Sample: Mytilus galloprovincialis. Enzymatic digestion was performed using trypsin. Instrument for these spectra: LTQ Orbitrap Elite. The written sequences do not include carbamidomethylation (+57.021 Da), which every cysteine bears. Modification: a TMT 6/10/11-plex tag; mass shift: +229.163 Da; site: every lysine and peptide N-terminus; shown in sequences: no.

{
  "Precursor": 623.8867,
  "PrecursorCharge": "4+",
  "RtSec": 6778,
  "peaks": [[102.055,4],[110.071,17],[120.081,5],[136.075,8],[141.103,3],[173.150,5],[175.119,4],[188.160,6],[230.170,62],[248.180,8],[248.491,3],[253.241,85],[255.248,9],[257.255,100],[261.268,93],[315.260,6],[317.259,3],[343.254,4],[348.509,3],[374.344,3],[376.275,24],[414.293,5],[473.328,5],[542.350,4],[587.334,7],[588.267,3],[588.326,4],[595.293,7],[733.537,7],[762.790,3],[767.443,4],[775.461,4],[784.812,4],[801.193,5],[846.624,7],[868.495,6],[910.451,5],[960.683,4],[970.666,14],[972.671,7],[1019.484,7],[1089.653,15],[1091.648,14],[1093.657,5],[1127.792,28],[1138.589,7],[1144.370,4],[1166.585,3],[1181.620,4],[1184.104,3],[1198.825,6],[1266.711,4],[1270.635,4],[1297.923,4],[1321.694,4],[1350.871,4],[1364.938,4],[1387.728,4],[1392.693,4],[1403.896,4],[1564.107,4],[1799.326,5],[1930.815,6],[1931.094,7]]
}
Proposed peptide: SYDKDNIAPAIIKK
ID confidence: 90%
Runners-up: none
Calculated mass: 2491.5185 Da | Explained intensity: 21% | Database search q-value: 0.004 | Species: Mytilus galloprovincialis | Neutral mass: 2491.518 Da
Annotation:
136.08: Imm-Y
230.17: tag ion
376.28: y1
595.29: b3
733.54: y2
846.62: y3
1127.79: y6
1181.62: b6
1198.83: y7